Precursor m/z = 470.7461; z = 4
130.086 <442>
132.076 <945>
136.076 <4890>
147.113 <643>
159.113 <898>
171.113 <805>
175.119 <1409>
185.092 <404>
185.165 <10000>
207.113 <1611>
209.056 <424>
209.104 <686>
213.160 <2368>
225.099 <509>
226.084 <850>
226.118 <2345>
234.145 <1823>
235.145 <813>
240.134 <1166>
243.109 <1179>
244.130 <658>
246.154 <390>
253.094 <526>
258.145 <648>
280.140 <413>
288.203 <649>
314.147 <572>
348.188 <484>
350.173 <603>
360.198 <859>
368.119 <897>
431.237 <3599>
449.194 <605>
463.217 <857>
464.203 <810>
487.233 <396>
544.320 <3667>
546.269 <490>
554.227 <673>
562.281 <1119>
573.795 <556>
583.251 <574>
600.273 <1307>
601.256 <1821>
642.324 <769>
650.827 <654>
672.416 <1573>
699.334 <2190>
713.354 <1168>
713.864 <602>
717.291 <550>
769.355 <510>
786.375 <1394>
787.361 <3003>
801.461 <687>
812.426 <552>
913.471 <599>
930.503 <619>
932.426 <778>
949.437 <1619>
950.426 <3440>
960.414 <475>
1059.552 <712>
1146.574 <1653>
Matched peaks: 175.119 is y1+ +R; 246.154 is y2+ +A; 360.198 is y3+ +N; 431.237 is y4+ +A; 544.320 is y5+ +L; 672.416 is y6+ +K; 801.461 is y7+ +E; 930.503 is y8+ +E; 1059.552 is y9+ +E; 1146.574 is y10+ +S; 573.795 is y10++; 642.324 is y11++ +H; 713.354 is y13++ +AA; 213.160 is b2+ +LV; 913.471 is y8-NH3+; 185.165 is a2+; 280.140 is internal AAH; 314.147 is internal NQA
Likeliest peptide: LVNQAAHSEEEKLANAR
Chance of being right: 0.99
Modified residues: none; Precursor mass error: +0.3 ppm; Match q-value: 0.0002; Residues whose order the peaks leave open: L1-V2, N3-Q4

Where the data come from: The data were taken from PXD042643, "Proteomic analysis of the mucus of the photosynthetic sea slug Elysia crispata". The biological source of the sample is Elysia crispata. Digestion of the proteins employed trypsin. Measured on Q Exactive (HCD).